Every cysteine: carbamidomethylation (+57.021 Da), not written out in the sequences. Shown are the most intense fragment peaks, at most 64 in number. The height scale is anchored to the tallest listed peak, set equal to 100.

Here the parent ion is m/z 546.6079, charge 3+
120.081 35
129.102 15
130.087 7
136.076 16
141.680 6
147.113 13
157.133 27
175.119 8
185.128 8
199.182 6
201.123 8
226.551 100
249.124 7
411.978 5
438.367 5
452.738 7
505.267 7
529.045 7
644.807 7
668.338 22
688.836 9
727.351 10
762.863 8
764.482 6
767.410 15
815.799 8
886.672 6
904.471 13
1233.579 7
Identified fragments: immonium F (120.08); immonium Y (136.08); a2 (157.13); y1 (175.12); b2 (185.13); y8²⁺ (452.74); y5 (505.27); y11-H2O²⁺ (644.81); y6 (668.34); y12²⁺ (727.35); y13²⁺ (762.86); y7 (767.41); y8 (904.47)
Potential peptides:
1. LAFELCHVYASATR | 99%
Formula: C73H112N20O21S
Theoretical neutral mass: 1636.8032 Da
Error: -0.8 ppm
Explained intensity: 46%
Cleavages seen: 7 of 13
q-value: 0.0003
Neutral mass: 1636.802 Da
Residues the ladder does not order: F3-C6, A10-T13

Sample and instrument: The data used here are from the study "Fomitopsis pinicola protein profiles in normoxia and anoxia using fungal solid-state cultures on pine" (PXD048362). Source organism: Fomitopsis pinicola. The protease used was trypsin. Acquired on Orbitrap Exploris 480.